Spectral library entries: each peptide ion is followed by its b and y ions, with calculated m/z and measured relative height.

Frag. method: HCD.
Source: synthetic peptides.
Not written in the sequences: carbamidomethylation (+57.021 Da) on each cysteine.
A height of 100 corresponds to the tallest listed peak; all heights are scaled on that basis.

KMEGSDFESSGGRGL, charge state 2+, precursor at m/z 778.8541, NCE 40
132.102:3 y1
189.123:5 y2
260.143:20 b2
345.224:7 y3
389.185:13 b3
398.171:2 b7++
402.246:8 y4
446.207:5 b4
459.267:21 y5
533.239:4 b5
546.299:30 y6
633.331:88 y7
648.266:8 b6
649.286:5 y13++
762.374:42 y8
795.334:2 b7
909.442:100 y9
924.377:3 b8
1024.469:23 y10
1111.501:18 y11
1168.523:55 y12
1297.566:49 y13
1428.606:22 y14

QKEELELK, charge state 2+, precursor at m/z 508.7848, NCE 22
147.113:29 y1
257.161:4 b2
260.197:100 y2
386.203:4 b3
389.239:14 y3
435.732:2 b7++
444.755:17 y7++
502.324:23 y4
515.246:2 b4
628.330:1 b5
631.366:20 y5
757.373:22 b6
760.409:73 y6
870.457:7 b7
888.504:6 y7

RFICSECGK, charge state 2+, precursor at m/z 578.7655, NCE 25
147.113:28 y1
204.134:57 y2
304.177:3 b2
364.165:77 y3
397.187:4 b6++
417.261:19 b3
493.208:7 y4
577.292:32 b4
580.240:12 y5
664.324:13 b5
740.270:11 y6
793.366:100 b6
853.354:3 y7
953.397:58 b7
1000.423:12 y8
1010.418:52 b8

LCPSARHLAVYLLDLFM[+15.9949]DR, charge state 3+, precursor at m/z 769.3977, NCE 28
175.119:11 y1
274.122:41 b2
437.181:9 y3
503.766:21 b9++
553.300:38 b10++
584.250:12 y4
634.832:48 b11++
691.374:38 b12++
697.334:11 y5
747.916:15 b13++
805.430:21 b14++
812.361:35 y6
925.445:31 y7
1017.035:100 y17++
1038.529:22 y8
1201.592:13 y9

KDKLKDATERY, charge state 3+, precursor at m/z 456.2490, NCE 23
182.081:9 y1
307.205:19 b5++
364.719:22 b6++
400.237:12 b7++
562.309:18 y9++
568.273:10 y4
613.403:6 b5
619.822:100 y10++
639.310:16 y5
754.337:25 y6

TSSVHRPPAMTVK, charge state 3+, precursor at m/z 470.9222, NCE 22
147.113:16 y1
189.087:24 b2
276.119:3 b3
334.677:7 b6++
372.210:7 y7++
518.790:40 y9++
568.324:20 y10++
583.293:14 b11++
611.840:100 y11++
632.827:16 b12++
646.359:4 y6
655.356:20 y12++
743.412:7 y7

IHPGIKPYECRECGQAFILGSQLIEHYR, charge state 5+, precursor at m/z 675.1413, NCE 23
175.119:3 y1
251.150:100 b2
338.182:3 y2
359.188:2 y5++
415.730:3 y6++
475.241:5 y3
518.309:1 b5
523.275:3 y8++
551.786:7 y9++
604.284:10 y4
608.328:14 y10++
632.966:3 b16+++
664.870:6 y11++
674.335:2 y17+++
681.989:5 b17+++
717.368:10 y5
719.684:4 b18+++
757.378:7 b19+++
776.386:2 b20+++
779.712:3 y19+++
805.396:3 b21+++
830.452:5 y6
848.083:2 b22+++
909.432:8 y22+++
948.946:3 b16++
1022.480:4 b17++
1079.022:2 b18++
1102.564:3 y9

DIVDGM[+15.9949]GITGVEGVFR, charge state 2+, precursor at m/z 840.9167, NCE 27
175.119:8 y1
229.118:47 b2
322.187:18 y2
328.187:9 b3
421.256:2 y3
443.214:3 b4
478.277:21 y4
500.235:5 b5
607.320:26 y5
619.814:4 y12++
647.271:6 b6
677.327:3 y13++
704.292:9 b7
706.388:6 y6
726.861:14 y14++
763.410:43 y7
817.376:8 b8
864.457:100 y8
918.424:2 b9
975.445:2 b10
977.541:13 y9
1034.563:54 y10
1074.514:2 b11
1181.598:10 y11
1203.556:1 b12
1238.620:22 y12
1353.647:37 y13
1359.646:1 b14
1452.715:7 y14

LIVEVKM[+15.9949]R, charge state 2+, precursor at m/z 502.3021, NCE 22
175.119:4 y1
227.175:45 b2
322.154:4 y2
326.244:10 b3
339.684:3 y5++
389.218:100 y6++
445.760:21 y7++
450.249:11 y3
455.286:10 b4
549.318:16 y4
554.355:6 b5
678.360:29 y5
777.429:63 y6
829.485:2 b7